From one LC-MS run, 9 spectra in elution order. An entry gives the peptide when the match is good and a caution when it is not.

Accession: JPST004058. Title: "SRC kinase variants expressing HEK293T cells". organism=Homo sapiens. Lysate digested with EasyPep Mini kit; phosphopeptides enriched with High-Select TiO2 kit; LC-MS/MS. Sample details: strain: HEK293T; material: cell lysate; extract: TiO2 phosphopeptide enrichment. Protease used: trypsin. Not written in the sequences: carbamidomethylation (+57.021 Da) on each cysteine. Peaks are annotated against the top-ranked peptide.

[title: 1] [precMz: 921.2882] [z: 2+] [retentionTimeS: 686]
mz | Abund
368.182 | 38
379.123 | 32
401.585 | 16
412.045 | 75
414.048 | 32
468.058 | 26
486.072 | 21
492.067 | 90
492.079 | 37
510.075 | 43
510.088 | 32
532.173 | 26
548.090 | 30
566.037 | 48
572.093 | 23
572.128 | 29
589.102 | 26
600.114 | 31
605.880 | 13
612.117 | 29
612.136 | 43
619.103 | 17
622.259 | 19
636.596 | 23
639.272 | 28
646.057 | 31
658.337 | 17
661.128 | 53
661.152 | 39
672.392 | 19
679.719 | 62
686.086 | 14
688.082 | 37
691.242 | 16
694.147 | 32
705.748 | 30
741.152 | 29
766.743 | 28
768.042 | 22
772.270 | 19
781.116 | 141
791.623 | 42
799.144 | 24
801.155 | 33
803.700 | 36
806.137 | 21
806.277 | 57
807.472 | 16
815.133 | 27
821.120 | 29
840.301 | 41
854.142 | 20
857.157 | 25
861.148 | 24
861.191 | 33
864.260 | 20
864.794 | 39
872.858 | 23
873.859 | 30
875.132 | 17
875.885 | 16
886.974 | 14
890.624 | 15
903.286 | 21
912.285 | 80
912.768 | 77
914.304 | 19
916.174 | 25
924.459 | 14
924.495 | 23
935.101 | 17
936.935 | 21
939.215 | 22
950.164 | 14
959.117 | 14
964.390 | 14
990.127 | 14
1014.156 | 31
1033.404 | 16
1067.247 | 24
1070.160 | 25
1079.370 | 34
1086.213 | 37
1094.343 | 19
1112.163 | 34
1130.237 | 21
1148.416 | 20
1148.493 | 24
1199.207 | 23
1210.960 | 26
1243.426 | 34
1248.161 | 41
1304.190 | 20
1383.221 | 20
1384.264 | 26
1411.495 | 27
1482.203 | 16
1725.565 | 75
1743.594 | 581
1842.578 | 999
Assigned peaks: 694.15 [y5]; 1067.25 [y8 +EED]; 1033.40 [b9]; 1148.42 [b10 +D]; 705.75 [b12^2 +M(+15.99)D]; 679.72 [y11-98^2]; 912.29 [precursor-18^2]; 912.77 [precursor-17^2]
Best hit: VNGDDHHEEDM(+15.99)DMS(+79.97)D [fairly confident] / VNGDDHHEEDMDM(+15.99)S(+79.97)D [doubtful]
Chemical formula: C66H97N20O36PS2
Mass error: +3.5 ppm
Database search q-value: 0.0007
Precursor neutral mass: 1840.562 Da
Stretches of unproven order: V1-H7, M11-D12, M13-D15

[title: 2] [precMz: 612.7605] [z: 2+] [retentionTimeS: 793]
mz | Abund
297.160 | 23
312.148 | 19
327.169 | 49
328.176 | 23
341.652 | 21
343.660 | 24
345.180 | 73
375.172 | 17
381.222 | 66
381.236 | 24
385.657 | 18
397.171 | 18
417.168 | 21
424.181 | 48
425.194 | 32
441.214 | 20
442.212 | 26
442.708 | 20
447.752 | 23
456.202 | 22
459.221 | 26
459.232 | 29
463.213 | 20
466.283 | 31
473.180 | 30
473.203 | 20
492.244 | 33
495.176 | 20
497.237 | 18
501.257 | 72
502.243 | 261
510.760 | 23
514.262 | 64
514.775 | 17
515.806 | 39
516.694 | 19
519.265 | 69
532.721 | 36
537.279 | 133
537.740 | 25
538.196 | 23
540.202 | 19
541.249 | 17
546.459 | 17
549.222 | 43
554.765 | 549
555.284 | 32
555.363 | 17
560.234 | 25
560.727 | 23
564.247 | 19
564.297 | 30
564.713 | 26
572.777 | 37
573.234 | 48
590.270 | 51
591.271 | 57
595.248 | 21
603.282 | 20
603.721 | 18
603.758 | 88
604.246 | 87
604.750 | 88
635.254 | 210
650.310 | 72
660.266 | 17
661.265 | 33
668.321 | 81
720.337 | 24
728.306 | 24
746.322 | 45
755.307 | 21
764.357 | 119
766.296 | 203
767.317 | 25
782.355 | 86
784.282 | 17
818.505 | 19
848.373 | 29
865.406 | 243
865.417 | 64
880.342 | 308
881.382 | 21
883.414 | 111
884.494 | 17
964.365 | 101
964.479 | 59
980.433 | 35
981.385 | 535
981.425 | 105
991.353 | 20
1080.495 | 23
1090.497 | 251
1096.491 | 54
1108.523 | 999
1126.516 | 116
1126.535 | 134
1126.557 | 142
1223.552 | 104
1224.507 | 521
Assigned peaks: 381.22 [y3 +PHK]; 635.25 [y5 +SS(+79.97)]; 766.30 [y6 +M]; 880.34 [y7 +N]; 981.39 [y8 +T]; 345.18 [b4]; 459.22 [b5 +N]; 590.27 [b6 +M]; 537.28 [y5-98]; 668.32 [y6-98]; 782.36 [y7-98]; 883.41 [y8-98]; 964.37 [y8-17]; 442.21 [y8-98^2]; 560.23 [y10-18^2]; 560.73 [y10-17^2]; 327.17 [b4-18]; 441.21 [b5-18]; 573.23 [b6-17]; 660.27 [b7-17]; 746.32 [b8-98]; 980.43 [b10-98]; 603.76 [precursor-18^2]; 604.25 [precursor-17^2]; 1224.51 [precursor]; 604.75 [precursor-17^2 iso1]
Best hit: SGVTNMSS(+79.97)PHK [fairly confident]
Chemical formula: C46H78N15O20PS
Mass error: +4.8 ppm
Precursor neutral mass: 1223.506 Da
Stretches of unproven order: S1-V3, S7-S8, P9-K11

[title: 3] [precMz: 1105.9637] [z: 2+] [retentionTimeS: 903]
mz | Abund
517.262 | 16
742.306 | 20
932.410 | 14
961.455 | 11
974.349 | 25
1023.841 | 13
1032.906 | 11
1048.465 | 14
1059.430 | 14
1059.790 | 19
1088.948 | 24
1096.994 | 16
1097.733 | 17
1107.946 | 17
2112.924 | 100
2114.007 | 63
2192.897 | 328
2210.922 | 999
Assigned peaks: 517.26 [y5]; 961.46 [y9]; 932.41 [b9]; 1032.91 [b19^2]; 742.31 [b14-98^2]; 2210.92 [precursor]
Best hit: QRGSETGSET(+79.97)HESDLAPSDK [tentative] / QRGSETGSETHES(+79.97)DLAPSDK [doubtful] / QRGS(+79.97)ETGSETHESDLAPSDK [doubtful] / QRGSETGS(+79.97)ETHESDLAPSDK [doubtful]
Precursor neutral mass: 2209.913 Da

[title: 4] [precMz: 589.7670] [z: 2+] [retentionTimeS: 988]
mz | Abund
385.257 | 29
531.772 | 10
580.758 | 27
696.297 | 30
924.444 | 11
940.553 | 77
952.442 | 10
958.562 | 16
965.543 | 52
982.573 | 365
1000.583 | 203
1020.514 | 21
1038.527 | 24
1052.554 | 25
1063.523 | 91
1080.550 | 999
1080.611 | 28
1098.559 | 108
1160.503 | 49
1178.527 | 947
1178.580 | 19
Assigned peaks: 385.26 [y3 +PIR]; 924.44 [y7-98]; 696.30 [b5-98]; 580.76 [precursor-18^2]; 1178.53 [precursor]
Best hit: RFS(+79.97)RS(+79.97)PIR [fairly confident]
Chemical formula: C44H77N17O17P2
Mass error: +3.0 ppm
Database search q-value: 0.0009
Precursor neutral mass: 1177.519 Da
Stretches of unproven order: R1-S5, P6-R8

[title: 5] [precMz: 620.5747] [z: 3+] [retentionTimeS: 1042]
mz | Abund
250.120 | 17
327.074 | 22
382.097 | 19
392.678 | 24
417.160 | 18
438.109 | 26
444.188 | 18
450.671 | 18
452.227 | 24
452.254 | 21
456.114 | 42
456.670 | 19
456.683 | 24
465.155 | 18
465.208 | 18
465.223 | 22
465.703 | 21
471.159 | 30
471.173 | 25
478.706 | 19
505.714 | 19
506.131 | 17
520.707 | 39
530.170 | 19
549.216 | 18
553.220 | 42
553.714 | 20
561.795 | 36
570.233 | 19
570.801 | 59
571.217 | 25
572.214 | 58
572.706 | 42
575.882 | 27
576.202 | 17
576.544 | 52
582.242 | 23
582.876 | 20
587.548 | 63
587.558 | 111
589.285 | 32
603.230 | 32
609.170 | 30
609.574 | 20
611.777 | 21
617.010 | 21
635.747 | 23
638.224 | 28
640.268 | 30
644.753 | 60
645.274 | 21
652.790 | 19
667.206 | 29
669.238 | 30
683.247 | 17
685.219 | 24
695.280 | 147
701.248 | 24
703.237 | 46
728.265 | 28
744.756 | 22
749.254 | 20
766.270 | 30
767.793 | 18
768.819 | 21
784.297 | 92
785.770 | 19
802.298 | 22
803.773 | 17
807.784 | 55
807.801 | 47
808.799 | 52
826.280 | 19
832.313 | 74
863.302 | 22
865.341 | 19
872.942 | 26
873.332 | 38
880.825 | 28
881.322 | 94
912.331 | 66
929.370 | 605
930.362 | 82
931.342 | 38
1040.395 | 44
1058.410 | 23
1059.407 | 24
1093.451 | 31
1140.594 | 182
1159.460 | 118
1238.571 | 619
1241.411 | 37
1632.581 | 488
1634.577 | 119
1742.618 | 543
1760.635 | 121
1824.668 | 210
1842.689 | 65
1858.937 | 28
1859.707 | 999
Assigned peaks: 452.23 [y3 +NYR]; 589.29 [y4 +H]; 832.31 [y5 +Y(+79.97)]; 929.37 [y6 +P]; 1058.41 [y7 +E]; 1159.46 [y8 +T]; 644.75 [y9^2 +E]; 695.28 [y10^2 +T]; 1632.58 [y11 +Y(+79.97)]; 1760.64 [y12 +Q]; 880.83 [y12^2]; 587.55 [y12^3]; 471.16 [b3 +VQY(+79.97)]; 572.21 [b4 +T]; 701.25 [b5 +E]; 802.30 [b6 +T]; 931.34 [b7 +E]; 912.33 [y6-17]; 456.67 [y6-17^2]; 1040.40 [y7-18]; 520.71 [y7-18^2]; 635.75 [y9-18^2]; 807.78 [y11-18^2]; 1742.62 [y12-18]; 683.25 [b5-18]; 784.30 [b6-18]; 930.36 [precursor^2]; 1859.71 [precursor]; 1059.41 [y7 iso1]
Best hit: VQY(+79.97)TETEPY(+79.97)HNYR [confident]
Chemical formula: C76H108N20O31P2
Mass error: +3.1 ppm
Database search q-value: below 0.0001
Precursor neutral mass: 1858.702 Da
Stretches of unproven order: N11-R13

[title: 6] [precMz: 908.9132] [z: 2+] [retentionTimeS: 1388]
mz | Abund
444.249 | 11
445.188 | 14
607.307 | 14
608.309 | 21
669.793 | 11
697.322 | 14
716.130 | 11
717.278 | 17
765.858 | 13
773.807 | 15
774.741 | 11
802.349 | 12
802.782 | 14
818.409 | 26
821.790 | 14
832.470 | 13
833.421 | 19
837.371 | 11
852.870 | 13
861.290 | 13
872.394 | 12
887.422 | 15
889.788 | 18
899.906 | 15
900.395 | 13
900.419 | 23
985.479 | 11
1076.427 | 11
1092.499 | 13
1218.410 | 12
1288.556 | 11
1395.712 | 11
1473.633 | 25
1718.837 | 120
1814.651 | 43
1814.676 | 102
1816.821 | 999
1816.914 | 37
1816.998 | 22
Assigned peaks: 607.31 [y5]; 1473.63 [y12]; 818.41 [b7]; 887.42 [b8-98]; 899.91 [precursor-18^2]; 900.40 [precursor-17^2]; 1816.82 [precursor]
Best hit: ITEVSCKS(+79.97)PQPESFK [fairly confident]
Chemical formula: C75H122N19O29PS
Mass error: +0.2 ppm
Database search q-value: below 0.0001
Precursor neutral mass: 1815.812 Da
Stretches of unproven order: I1-E3, V4-K7, S8-Q10, P11-K15

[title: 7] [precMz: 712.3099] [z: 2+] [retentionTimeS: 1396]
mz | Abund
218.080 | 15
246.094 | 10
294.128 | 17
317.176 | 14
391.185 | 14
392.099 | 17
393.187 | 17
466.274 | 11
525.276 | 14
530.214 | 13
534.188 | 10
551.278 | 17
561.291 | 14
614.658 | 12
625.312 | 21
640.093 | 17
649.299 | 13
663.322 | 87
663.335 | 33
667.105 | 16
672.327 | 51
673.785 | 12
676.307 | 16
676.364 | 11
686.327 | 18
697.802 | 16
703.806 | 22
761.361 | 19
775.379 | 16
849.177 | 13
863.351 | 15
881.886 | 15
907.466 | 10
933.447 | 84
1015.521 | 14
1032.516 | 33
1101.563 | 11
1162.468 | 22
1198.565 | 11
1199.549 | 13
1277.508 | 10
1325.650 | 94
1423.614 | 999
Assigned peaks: 391.19 [y3 +EDK]; 561.29 [y5 +GL]; 676.31 [y6 +D]; 775.38 [y7 +V]; 933.45 [y9 +SA]; 1032.52 [y10 +V]; 392.10 [b3 +S(+79.97)HS]; 1162.47 [b11]; 1277.51 [b12 +D]; 1101.56 [y11-18]; 551.28 [y11-18^2]; 393.19 [b4-98]; 663.32 [precursor-98^2]; 703.81 [precursor-17^2]
Best hit: S(+79.97)HSVSAVDGLEDK [leaning] / SHS(+79.97)VSAVDGLEDK [doubtful]
Precursor neutral mass: 1422.605 Da

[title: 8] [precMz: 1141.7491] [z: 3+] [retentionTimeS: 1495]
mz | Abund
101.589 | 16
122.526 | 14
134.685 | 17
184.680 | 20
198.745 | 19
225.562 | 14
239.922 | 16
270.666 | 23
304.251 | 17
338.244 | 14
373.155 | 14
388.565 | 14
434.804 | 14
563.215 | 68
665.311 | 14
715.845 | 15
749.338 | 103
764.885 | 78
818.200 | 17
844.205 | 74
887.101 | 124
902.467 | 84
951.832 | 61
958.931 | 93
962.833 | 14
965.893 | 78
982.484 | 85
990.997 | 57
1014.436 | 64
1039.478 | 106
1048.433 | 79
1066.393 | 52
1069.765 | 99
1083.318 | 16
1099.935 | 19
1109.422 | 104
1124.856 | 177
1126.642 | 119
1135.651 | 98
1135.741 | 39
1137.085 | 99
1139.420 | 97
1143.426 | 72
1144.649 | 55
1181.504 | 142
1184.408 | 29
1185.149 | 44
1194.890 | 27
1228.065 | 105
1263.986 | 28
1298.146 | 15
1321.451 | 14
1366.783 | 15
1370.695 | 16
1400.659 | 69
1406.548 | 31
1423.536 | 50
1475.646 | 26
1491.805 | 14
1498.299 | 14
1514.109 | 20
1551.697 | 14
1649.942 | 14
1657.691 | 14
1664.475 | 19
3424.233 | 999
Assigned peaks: 749.34 [y7]; 1066.39 [y18^2]; 563.22 [b6]; 1048.43 [b10]; 1139.42 [y20-98^2]; 1109.42 [b20-98^2]; 1135.74 [precursor-18^3]
Best hit: GGTMTDLDEQEDES(+79.97)MET(+79.97)TGKDEDENSTGNK [doubtful] / GGTMTDLDEQEDES(+79.97)METT(+79.97)GKDEDENSTGNK [doubtful] / GGTMTDLDEQEDES(+79.97)METTGKDEDENS(+79.97)TGNK [doubtful] / GGTMTDLDEQEDESMET(+79.97)T(+79.97)GKDEDENSTGNK [doubtful]
Precursor neutral mass: 3422.225 Da

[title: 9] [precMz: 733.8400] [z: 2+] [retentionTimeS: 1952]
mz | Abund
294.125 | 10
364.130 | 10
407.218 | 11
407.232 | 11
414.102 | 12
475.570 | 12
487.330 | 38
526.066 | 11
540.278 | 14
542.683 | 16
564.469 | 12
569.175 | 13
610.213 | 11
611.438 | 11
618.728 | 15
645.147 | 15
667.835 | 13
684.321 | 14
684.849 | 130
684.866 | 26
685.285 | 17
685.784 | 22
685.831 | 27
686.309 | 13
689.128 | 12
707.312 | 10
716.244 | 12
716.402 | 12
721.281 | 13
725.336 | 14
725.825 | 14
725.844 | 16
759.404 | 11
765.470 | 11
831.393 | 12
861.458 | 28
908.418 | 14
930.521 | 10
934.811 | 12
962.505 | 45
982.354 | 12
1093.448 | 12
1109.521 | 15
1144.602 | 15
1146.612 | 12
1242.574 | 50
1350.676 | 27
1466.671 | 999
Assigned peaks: 487.33 [y5]; 861.46 [y8 +NME]; 962.51 [y9 +T]; 1093.45 [b9]; 294.13 [b3-98]; 1109.52 [b11-98]; 725.34 [precursor-17^2]; 725.84 [precursor-17^2 iso1]
Best hit: SHS(+79.97)ITNMEIGGLK [fairly confident] / S(+79.97)HSITNMEIGGLK [doubtful]
Chemical formula: C58H100N17O23PS
Mass error: +1.2 ppm
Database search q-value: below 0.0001
Precursor neutral mass: 1465.665 Da
Stretches of unproven order: S1-I4, N6-E8, G10-K13